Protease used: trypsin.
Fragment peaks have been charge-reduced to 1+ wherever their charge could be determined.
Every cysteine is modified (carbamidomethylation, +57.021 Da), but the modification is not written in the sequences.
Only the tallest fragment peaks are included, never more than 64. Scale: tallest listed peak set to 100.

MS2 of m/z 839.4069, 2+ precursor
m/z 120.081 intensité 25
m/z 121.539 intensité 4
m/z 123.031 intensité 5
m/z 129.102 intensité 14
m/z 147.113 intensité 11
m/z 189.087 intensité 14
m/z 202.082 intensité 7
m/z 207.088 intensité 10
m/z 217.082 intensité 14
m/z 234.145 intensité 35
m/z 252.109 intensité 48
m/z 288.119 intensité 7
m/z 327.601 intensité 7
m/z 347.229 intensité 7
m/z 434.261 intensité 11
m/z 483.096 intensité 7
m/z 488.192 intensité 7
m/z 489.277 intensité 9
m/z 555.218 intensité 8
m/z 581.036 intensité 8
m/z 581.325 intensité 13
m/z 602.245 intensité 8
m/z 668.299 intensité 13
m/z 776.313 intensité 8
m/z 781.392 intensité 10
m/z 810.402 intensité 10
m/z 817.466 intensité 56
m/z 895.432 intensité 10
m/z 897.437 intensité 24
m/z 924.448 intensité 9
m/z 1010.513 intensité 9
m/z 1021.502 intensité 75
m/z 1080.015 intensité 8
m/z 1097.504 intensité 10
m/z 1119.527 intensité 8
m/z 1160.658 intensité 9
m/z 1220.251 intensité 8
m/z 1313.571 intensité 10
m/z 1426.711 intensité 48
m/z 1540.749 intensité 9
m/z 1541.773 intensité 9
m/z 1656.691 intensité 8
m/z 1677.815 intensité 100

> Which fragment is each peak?
120.081  imm F
129.102  y1-H2O
147.113  y1
189.087  internal SE-CO
202.082  internal NS
217.082  internal SE
234.145  y2
252.109  b2
347.229  y3
434.261  y4
555.218  b5
581.325  y5
668.299  b6
781.392  b7
895.432  b8
897.437  y8
1010.513  y9
1097.504  b10
1313.571  b12-H2O
1426.711  y13
1540.749  y14
1677.815  p

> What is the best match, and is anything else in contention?
HNSSELLNSDFSLSK [very strong]

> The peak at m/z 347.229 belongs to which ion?
You are looking at y3 at m/z 347.229, which corresponds to the last 3 residues (LSK), charge 1+.

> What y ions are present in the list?
y1, y2, y3, y4, y5, y8, y9, y13 and y14.

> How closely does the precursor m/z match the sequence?
Error -0.8 ppm vs. calculated m/z 839.4076.